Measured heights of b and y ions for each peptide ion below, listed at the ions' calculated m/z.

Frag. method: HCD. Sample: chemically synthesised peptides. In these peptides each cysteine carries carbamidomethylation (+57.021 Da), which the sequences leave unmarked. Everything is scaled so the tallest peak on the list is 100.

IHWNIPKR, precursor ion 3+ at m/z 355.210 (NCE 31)
(175.119,46.0) y1
(200.637,14.0) y3²⁺
(219.118,4.0) b3²⁺
(251.150,31.0) b2
(303.214,15.0) y2
(400.267,100.0) y3
(407.240,3.0) y6²⁺
(437.230,10.0) b3
(475.770,12.0) y7²⁺
(513.351,10.0) y4
(551.273,12.0) b4
(627.394,33.0) y5
(813.473,21.0) y6

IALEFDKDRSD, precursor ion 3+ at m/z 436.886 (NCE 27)
(134.045,6.0) y1
(185.128,17.0) b2
(310.654,1.0) y5²⁺
(368.167,1.0) y6²⁺
(377.178,3.0) y3
(409.226,2.0) b7²⁺
(441.701,14.0) y7²⁺
(492.205,4.0) y4
(506.223,17.0) y8²⁺
(562.765,56.0) y9²⁺
(598.283,100.0) y10²⁺
(620.300,6.0) y5
(735.327,7.0) y6
(882.395,13.0) y7
(1011.438,7.0) y8

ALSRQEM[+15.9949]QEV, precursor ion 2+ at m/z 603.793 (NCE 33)
(118.086,24.0) y1
(185.128,43.0) b2
(416.703,27.0) b7²⁺
(428.262,23.0) b4
(480.732,15.0) b8²⁺
(556.320,20.0) b5
(685.363,71.0) b6
(832.398,100.0) b7
(960.457,56.0) b8
(1022.457,36.0) y8
(1089.499,21.0) b9

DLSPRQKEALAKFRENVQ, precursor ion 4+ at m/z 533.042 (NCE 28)
(147.076,23.0) y1
(229.118,14.0) b2
(246.145,2.0) y2
(316.150,4.0) b3
(460.751,1.0) y7²⁺
(477.754,2.0) b8²⁺
(478.268,2.0) y12³⁺
(496.270,1.0) y8²⁺
(513.272,1.0) b9²⁺
(547.646,1.0) b14³⁺
(552.812,1.0) y9²⁺
(588.330,5.0) y10²⁺
(590.660,3.0) b15³⁺
(605.333,32.0) b11²⁺
(628.674,32.0) b16³⁺
(634.350,100.0) y16³⁺
(645.331,1.0) y5
(652.852,3.0) y11²⁺
(661.697,30.0) b17³⁺
(669.380,2.0) b12²⁺
(672.045,3.0) y17³⁺
(792.400,4.0) y6
(920.495,2.0) y7
(942.508,4.0) b16²⁺

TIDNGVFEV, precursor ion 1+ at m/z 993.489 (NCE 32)
(215.139,36.0) b2
(330.166,31.0) b3
(394.197,29.0) y3
(444.209,14.0) b4
(501.230,100.0) b5
(600.299,24.0) b6
(747.367,9.0) b7
(876.410,6.0) b8

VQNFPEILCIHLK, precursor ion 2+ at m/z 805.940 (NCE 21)
(147.113,2.0) y1
(228.134,26.0) b2
(260.197,4.0) y2
(342.177,25.0) b3
(397.256,6.0) y3
(489.246,43.0) b4
(510.340,3.0) y4
(561.821,7.0) y9²⁺
(586.298,1.0) b5
(635.355,5.0) y10²⁺
(670.370,9.0) y5
(692.376,25.0) y11²⁺
(732.887,1.0) b12²⁺
(756.406,8.0) y12²⁺
(783.455,10.0) y6
(828.425,4.0) b7
(896.539,4.0) y7
(941.509,3.0) b8
(1025.581,4.0) y8
(1101.540,1.0) b9
(1122.634,100.0) y9
(1214.624,3.0) b10
(1269.702,10.0) y10
(1351.683,3.0) b11
(1383.745,24.0) y11

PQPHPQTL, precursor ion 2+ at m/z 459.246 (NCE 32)
(132.102,8.0) y1
(226.119,100.0) b2
(233.150,12.0) y2
(279.145,2.0) b5²⁺
(323.171,3.0) b3
(343.174,13.0) b6²⁺
(361.208,4.0) y3
(393.698,3.0) b7²⁺
(458.261,59.0) y4
(460.230,39.0) b4
(557.283,4.0) b5
(595.320,6.0) y5
(685.342,5.0) b6
(692.373,22.0) y6
(786.389,3.0) b7
(820.431,2.0) y7

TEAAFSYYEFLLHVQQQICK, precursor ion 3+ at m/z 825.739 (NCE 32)
(147.113,15.0) y1
(231.098,100.0) b2
(302.135,66.0) b3
(307.143,36.0) y2
(373.172,18.0) b4
(420.228,18.0) y3
(676.345,11.0) y5
(804.403,13.0) y6
(853.440,12.0) y13²⁺
(903.472,29.0) y7
(978.488,30.0) y15²⁺
(1040.531,41.0) y8
(1052.022,13.0) y16²⁺
(1153.615,23.0) y9
(1266.699,13.0) y10
(1413.767,11.0) y11

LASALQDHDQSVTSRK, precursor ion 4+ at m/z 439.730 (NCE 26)
(185.128,32.0) b2
(246.150,7.0) y4²⁺
(272.160,7.0) b3
(295.685,3.0) y5²⁺
(339.201,4.0) y6²⁺
(343.198,3.0) b4
(390.246,9.0) y3
(403.230,1.0) y7²⁺
(434.213,1.0) y11³⁺
(460.743,1.0) y8²⁺
(471.908,31.0) y12³⁺
(491.294,62.0) y4
(495.587,16.0) y13³⁺
(524.597,53.0) y14³⁺
(529.273,20.0) y9²⁺
(548.276,21.0) y15³⁺
(583.775,2.0) b11²⁺
(586.786,34.0) y10²⁺
(590.362,11.0) y5
(633.310,4.0) b12²⁺
(650.816,53.0) y11²⁺
(677.394,12.0) y6
(707.358,100.0) y12²⁺
(742.876,44.0) y13²⁺
(786.392,14.0) y14²⁺
(805.453,5.0) y7
(920.480,4.0) y8
(1172.565,1.0) y10

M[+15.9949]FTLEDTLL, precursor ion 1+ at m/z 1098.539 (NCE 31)
(295.111,100.0) b2
(396.159,68.0) b3
(509.243,15.0) b4
(638.285,22.0) b5
(753.312,13.0) b6
(854.360,11.0) b7
(967.444,7.0) b8